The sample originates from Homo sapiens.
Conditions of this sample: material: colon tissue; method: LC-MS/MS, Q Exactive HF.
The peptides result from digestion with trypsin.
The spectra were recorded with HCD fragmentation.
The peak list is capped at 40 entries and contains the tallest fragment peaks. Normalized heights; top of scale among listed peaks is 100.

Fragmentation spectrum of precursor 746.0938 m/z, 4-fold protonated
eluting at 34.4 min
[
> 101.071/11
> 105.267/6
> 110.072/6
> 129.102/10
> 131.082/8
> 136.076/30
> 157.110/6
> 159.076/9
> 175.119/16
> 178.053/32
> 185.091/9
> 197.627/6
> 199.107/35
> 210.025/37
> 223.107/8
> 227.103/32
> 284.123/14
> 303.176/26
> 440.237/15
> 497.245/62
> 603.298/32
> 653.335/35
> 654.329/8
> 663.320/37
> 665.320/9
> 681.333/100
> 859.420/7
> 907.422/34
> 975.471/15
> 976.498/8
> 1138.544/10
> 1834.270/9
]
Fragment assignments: 681.333 [b7] | 497.245 [b5] | 663.320 [b7-H2O] | 199.107 [internal-EP-CO] | 653.335 [a7] | 907.422 [b9] | 227.103 [internal-EP] | 603.298 [y4] | 136.076 [Y immonium] | 303.176 [y2] | 175.119 [y1] | 975.471 [y7] | 440.237 [y3] | 284.123 [internal-GEP] | 101.071 [Q immonium] | 1138.544 [y8] | 185.091 [internal-PS] | 159.076 [internal-GT] | 131.082 [internal-GT-CO] | 110.072 [H immonium] | 157.110 [y1-H2O]
First choice: RPGGEPSPEGTTGQSYNQYSQR[Deamidated]YHQR
Assignment confidence: 0.40
Not ruled out: RPGGEPSPEGTTGQSYNQYSQ[Deamidated]RYHQR (0.35); RPGGEPSPEGTTGQSYN[Deamidated]QYSQRYHQR (0.05)
These differ only in where the modification sits.